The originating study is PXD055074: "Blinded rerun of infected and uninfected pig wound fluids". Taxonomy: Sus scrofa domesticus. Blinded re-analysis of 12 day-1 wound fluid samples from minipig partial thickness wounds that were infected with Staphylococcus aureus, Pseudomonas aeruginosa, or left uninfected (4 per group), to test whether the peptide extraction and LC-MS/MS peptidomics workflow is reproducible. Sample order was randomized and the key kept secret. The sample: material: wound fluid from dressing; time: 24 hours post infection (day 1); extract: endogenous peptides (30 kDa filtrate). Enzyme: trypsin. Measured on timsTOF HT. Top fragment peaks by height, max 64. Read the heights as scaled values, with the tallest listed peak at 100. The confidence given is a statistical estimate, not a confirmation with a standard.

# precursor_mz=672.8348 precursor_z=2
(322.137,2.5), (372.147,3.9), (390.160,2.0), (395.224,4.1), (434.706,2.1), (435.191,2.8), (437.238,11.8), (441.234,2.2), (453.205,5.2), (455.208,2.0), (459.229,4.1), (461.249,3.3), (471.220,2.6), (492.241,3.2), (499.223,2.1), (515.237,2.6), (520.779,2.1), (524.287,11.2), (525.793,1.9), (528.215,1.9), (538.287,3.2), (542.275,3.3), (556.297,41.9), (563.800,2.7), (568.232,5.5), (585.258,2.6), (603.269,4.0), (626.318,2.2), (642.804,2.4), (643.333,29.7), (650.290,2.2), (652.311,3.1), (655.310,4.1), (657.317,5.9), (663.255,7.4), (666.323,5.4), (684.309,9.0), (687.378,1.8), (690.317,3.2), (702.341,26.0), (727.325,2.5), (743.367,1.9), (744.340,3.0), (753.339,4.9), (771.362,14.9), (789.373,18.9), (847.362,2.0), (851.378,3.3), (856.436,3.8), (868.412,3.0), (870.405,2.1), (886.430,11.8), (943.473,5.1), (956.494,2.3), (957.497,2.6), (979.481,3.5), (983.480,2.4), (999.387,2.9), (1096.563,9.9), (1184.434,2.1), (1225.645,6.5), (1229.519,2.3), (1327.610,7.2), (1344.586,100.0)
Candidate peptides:
* SGGSTVNVSPPLET: 99%
Elemental formula: C56H93N15O23; Theoretical neutral mass: 1343.6569 Da; Mass error: -1.4 ppm; Cleavages seen: 8 of 13; Observed mass: 1343.655 Da; Cleavage: one end was not made by the enzyme; Residues whose order the peaks leave open: S1-T5, E13-T14
Identified fragments: 372.147 is b5-H2O, 390.160 is b5, 437.238 is int(PPLE), 441.234 is y4-H2O, 471.220 is b6-H2O, 538.287 is y5-H2O, 556.297 is y5, 585.258 is b7-H2O, 603.269 is b7, 643.333 is y6, 702.341 is b8, 771.362 is b9-H2O, 789.373 is b9, 856.436 is y8, 868.412 is b10-H2O, 886.430 is b10, 983.480 is b11, 1096.563 is b12